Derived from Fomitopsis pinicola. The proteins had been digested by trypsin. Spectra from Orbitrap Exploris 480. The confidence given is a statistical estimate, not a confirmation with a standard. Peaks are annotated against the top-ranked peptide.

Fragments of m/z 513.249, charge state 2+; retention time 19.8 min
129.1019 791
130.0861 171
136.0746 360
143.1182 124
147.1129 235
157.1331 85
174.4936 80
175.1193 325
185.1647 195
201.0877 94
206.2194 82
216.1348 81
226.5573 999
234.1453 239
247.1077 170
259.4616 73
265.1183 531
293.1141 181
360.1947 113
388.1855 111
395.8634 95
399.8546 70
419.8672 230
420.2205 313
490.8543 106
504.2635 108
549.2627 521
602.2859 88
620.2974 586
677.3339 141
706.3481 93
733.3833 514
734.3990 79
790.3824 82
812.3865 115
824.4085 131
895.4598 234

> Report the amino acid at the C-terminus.
Arginine [R].

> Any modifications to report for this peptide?
No modification to report.

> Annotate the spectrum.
{"Y immonium": 136.0746, "y1": 175.1193, "internal AE": 201.0877, "a2": 265.1183, "b2": 293.1141, "b3-H2O": 388.1855, "y4": 420.2205, "y5": 549.2627, "y6-H2O": 602.2859, "y6": 620.2974, "y7": 733.3833}

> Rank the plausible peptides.
EYLAESSAR
Confidence: 99%

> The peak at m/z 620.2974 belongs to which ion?
The peak at m/z 620.2974 is y6: the last 6 residues (AESSAR), charge 1+.

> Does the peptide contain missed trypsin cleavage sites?
Zero missed sites.

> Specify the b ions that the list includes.
b2.

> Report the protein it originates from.
Glycogen debranching enzyme (DAEQUDRAFT_697842, A0A165LZL5, Daedalea quercina), residues 233 to 241; the same sequence is also encoded elsewhere (other genes: 1).